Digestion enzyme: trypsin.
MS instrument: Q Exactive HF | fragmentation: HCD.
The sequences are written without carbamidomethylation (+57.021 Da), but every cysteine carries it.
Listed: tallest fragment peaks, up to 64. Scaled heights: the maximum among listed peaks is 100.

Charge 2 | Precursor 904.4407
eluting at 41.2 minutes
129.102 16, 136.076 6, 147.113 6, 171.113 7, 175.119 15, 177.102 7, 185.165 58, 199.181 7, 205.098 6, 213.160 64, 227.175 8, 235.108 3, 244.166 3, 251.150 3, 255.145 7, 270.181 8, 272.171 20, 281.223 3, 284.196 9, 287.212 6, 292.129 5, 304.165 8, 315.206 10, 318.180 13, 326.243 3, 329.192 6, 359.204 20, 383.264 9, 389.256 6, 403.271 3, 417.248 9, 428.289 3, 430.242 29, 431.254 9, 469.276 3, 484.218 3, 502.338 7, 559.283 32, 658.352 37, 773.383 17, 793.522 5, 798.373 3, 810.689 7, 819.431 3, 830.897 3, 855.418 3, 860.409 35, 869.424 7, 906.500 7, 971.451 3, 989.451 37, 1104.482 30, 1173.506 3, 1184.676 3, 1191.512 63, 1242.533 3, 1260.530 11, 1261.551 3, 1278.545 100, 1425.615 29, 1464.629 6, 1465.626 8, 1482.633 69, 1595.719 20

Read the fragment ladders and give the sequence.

The neutral mass calculated from the precursor m/z 904.4407 and charge 2+ is 1806.867 Da.

In the y series, reading runs from the C-terminus and begins at water plus a proton (19.018):
y1 175.119: +156.101 = R
y2 272.171: +97.052 = P
y3 359.204: +87.033 = S
y4 430.242: +71.038 = A
y5 559.283: +129.041 = E
y6 658.352: +99.069 = V
y7 773.383: +115.031 = D
y8 860.409: +87.026 = S
y9 989.451: +129.042 = E
y10 1104.482: +115.031 = D
y11 1191.512: +87.030 = S
y12 1278.545: +87.033 = S
y13 1425.615: +147.070 = F
y14 1482.633: +57.018 = G
y15 1595.719: +113.086 = L/I
Delta mass, final y ion to intact peptide (MH+): 212.16 = possibly L/I + V (order not shown)

For the b series, read from the N-terminus and start from a proton (1.007):
b2 213.160: +212.153 = possibly L/I + V (order not shown)
b3 326.243: +113.083 = L/I
b4 383.264: +57.021 = G
b? 819.431: +436.167 = a gap that this step does not resolve

So far the sequence reads [212.153]LGFSSDESDVEASPR, with masses in place of the unread parts. L stands for leucine or isoleucine, which have the same mass.

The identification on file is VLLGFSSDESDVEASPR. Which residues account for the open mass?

Gap 212.153 -> VL (212.152)
Whole peptide: calculated 1806.864 Da, measured 1806.867.

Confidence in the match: 99%
Assigned peaks:
- y1, 175.119
- y2, 272.171
- y3, 359.204
- y4, 430.242
- y5, 559.283
- y6, 658.352
- y7, 773.383
- y8, 860.409
- y9, 989.451
- y10, 1104.482
- y11, 1191.512
- y12, 1278.545
- y13, 1425.615
- y14, 1482.633
- y15, 1595.719
- b2, 213.160
- b3, 326.243
- b4, 383.264
- b8, 819.431
- y2-17, 255.145
- y9-18, 971.451
- y11-18, 1173.506
- y12-18, 1260.530
- y14-18, 1464.629
- a2, 185.165
- int LG, 171.113
- int GF-28, 177.102
- int LL-28, 199.181
- int GF, 205.098
- int LL, 227.175
- int FS, 235.108
- int LLG, 284.196
- int GFS, 292.129
- int LGF, 318.180
- y14-18 iso1, 1465.626